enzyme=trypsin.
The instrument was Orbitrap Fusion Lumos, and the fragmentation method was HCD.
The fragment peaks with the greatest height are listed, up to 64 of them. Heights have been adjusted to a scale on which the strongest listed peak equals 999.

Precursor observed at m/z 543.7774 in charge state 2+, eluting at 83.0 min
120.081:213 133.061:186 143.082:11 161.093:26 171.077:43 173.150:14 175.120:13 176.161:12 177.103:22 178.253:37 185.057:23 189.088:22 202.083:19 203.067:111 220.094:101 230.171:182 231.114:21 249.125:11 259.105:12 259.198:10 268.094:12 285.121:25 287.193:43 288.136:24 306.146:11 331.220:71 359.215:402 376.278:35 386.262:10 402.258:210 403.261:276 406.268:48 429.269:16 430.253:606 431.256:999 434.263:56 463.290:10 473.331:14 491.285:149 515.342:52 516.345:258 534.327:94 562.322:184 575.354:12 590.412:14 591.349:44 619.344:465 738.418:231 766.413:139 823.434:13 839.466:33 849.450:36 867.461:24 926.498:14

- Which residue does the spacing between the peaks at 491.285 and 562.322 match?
  Delta = 71.037; match: alanine (A) (residue mass 71.037).

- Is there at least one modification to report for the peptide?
  Yes. Modification list: a TMT 6/10/11-plex tag on the N-terminus.

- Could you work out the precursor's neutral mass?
  1085.540 Da, which is the difference m/z − 1.00728 multiplied by 2.

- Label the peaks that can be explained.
  y1 133.061
y2 220.094
b1 287.193
b2 434.263
b3 491.285
b4 562.322
b5 619.344
b6 766.413
b7 867.461
y2-H2O 202.083
y2-NH3 203.067
b7-H2O 849.450
a1 259.198
a2 406.268
a3 463.290
a4 534.327
a5 591.349
a6 738.418
a7 839.466
internal GFT-H2O 288.136
internal GFT 306.146
F immonium 120.081
intact tag 230.171

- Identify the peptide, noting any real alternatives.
  [+229.1629]-GFGAGFTSN
Certainty: high
Alternatives: none

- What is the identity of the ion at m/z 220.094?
  m/z 220.094 is identified as y2, representing the last 2 residues (SN), charge 1+.